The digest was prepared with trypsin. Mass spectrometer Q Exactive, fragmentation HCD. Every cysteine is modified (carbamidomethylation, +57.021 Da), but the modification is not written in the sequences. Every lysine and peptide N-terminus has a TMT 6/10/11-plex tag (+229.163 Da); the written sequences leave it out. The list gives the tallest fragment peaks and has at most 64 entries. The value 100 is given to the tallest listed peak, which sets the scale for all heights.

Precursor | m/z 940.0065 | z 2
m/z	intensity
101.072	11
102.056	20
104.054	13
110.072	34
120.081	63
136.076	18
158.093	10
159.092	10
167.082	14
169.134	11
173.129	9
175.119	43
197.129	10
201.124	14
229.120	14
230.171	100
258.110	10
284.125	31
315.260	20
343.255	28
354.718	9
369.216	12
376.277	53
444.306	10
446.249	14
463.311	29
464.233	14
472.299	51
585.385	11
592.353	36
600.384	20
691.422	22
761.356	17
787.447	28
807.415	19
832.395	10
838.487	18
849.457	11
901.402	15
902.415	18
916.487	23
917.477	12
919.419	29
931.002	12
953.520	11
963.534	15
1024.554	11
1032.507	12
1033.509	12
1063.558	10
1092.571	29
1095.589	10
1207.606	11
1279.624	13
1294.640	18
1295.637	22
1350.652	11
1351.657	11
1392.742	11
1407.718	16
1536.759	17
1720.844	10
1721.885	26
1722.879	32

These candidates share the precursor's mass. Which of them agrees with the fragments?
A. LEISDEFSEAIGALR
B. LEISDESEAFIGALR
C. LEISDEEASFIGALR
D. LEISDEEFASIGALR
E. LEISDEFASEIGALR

(A)

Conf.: very strong
Ion assignments: 230.171 -> tag ion, 120.081 -> F immonium, 472.299 -> b2+, 175.119 -> y1+, 1092.571 -> y10+, 343.255 -> b1+, 787.447 -> b5+, 916.487 -> b6+, 1295.637 -> y12+ iso1, 600.384 -> y6+, 102.056 -> E immonium, 315.260 -> a1+, 1294.640 -> y12+, 1536.759 -> y14+, 1407.718 -> y13+, 963.534 -> y9+, 1279.624 -> b9+, 931.002 -> precursor-H2O++, 585.385 -> b3+, 1351.657 -> b10+ iso1, 1350.652 -> b10+, 1207.606 -> y11+, 1063.558 -> b7+, 444.306 -> a2+, 158.093 -> y1-NH3+